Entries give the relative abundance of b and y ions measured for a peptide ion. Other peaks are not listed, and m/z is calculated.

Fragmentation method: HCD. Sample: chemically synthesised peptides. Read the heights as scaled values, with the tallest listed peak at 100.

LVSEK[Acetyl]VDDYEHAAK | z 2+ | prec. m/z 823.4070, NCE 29
1433.654 [54] "y12+" | 1346.622 [6] "y11+" | 1217.580 [49] "y10+" |
1047.474 [93] "y9+" | 948.406 [100] "y8+" | 833.379 [28] "y7+" |
766.865 [6] "y13++" | 718.352 [28] "y6+" | 717.331 [77] "y12++" |
673.815 [5] "y11++" | 609.293 [38] "y10++" | 599.340 [19] "b5+" |
555.289 [15] "y5+" | 426.246 [35] "y4+" | 300.192 [18] "b3+" |
289.187 [26] "y3+" | 218.150 [14] "y2+" | 213.160 [54] "b2+" |
147.113 [17] "y1+"

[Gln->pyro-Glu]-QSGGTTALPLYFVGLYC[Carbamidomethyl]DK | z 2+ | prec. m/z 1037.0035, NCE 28
1659.845 [2] "y14+" | 1558.797 [5] "y13+" | 1488.773 [9] "b15+" |
1487.760 [15] "y12+" | 1375.689 [46] "b14+" | 1374.676 [100] "y11+" |
1277.623 [2] "y10+" | 1164.539 [8] "y9+" | 1072.531 [1] "b11+" |
1001.476 [15] "y8+" | 909.468 [2] "b10+" | 854.408 [9] "y7+" |
796.384 [1] "b9+" | 755.339 [20] "y6+" | 744.384 [4] "y12++" |
699.331 [17] "b8+" | 698.318 [3] "y5+" | 687.842 [6] "y11++" |
586.247 [31] "b7+" | 585.234 [12] "y4+" | 515.210 [8] "b6+" |
422.170 [7] "y3+" | 414.162 [8] "b5+" | 313.114 [2] "b4+" |
262.140 [2] "y2+" | 147.113 [4] "y1+"

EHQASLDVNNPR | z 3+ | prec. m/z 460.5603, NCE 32
880.416 [2] "b8+" | 827.437 [2] "y7+" | 781.348 [22] "b7+" |
714.353 [35] "y6+" | 666.321 [4] "b6+" | 599.326 [35] "y5+" |
553.237 [21] "b5+" | 500.258 [100] "y4+" | 466.204 [18] "b4+" |
395.167 [26] "b3+" | 391.177 [2] "b7++" | 386.215 [27] "y3+" |
300.167 [3] "y5++" | 277.122 [2] "b5++" | 272.172 [38] "y2+" |
267.109 [28] "b2+" | 233.606 [3] "b4++" | 175.119 [12] "y1+"